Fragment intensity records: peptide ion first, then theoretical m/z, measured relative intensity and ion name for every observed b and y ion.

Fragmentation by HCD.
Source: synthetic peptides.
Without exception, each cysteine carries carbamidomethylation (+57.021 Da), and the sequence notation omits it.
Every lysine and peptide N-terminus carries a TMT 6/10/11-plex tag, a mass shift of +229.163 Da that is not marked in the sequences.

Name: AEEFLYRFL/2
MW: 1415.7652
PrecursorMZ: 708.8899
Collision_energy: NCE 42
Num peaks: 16
132.1019 3 y1
279.1703 19 y2
301.2073 27 b1
430.2499 35 b2
435.2714 12 y3
559.2925 88 b3
569.8083 17 b7++
598.3348 13 y4
643.3425 1 b8++
706.3609 100 b4
711.4188 5 y5
819.4450 56 b5
858.4872 15 y6
982.5083 12 b6
987.5298 12 y7
1116.5724 6 y8

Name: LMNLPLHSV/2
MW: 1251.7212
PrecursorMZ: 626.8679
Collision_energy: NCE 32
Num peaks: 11
205.1183 5 y2
342.1772 48 y3
343.2543 10 b1
474.2948 6 b2
524.8124 41 b7++
552.3140 14 y5
568.3284 32 b8++
588.3377 34 b3
701.4218 76 b4
798.4745 12 b5
911.5586 100 b6

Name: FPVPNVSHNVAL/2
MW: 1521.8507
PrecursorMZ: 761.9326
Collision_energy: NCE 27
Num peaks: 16
377.2386 12 b1
416.2504 1 y4
553.3093 5 y5
554.3110 13 b8++
573.3598 10 b3
611.3325 73 b9++
640.3413 4 y6
660.8668 100 b10++
696.3853 67 b11++
739.4097 2 y7
784.4555 2 b5
883.5239 6 b6
950.5054 4 y9
970.5559 7 b7
1107.6149 2 b8
1146.6266 3 y11

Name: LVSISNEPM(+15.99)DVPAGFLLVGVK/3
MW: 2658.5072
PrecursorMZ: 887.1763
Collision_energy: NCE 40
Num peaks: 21
343.2543 32 b1
376.2757 65 y1
442.3227 36 b2
475.3441 23 y2
529.3547 48 b3
531.3497 4 y8++
532.3656 100 y3
631.4340 51 y4
642.4388 34 b4
729.4708 36 b5
744.5181 33 y5
843.5137 36 b6
857.6022 13 y6
972.5563 96 b7
1004.6706 3 y7
1061.6920 6 y8
1069.6091 2 b8
1132.7291 3 y9
1229.7819 25 y10
1331.6714 10 b10
1430.7399 4 b11

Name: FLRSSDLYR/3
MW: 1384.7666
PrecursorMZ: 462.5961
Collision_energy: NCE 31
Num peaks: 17
175.1190 30 y1
323.7155 14 b3++
338.1823 8 y2
367.2315 3 b4++
377.2386 17 b1
410.7476 1 b5++
451.2664 41 y3
468.2610 100 b6++
490.3227 11 b2
505.2749 6 y8++
524.8030 26 b7++
566.2933 13 y4
606.3347 22 b8++
653.3253 11 y5
740.3574 19 y6
935.5148 2 b6
1048.5989 2 b7

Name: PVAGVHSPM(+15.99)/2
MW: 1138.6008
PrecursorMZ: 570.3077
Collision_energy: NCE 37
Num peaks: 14
166.0532 24 y1
263.1060 85 y2
322.1471 1 y6++
350.1380 13 y3
395.7423 19 b6++
426.2914 12 b2
439.2583 16 b7++
487.1969 2 y4
487.7847 5 b8++
497.3285 13 b3
554.3500 55 b4
653.4184 100 b5
790.4773 39 b6
877.5093 20 b7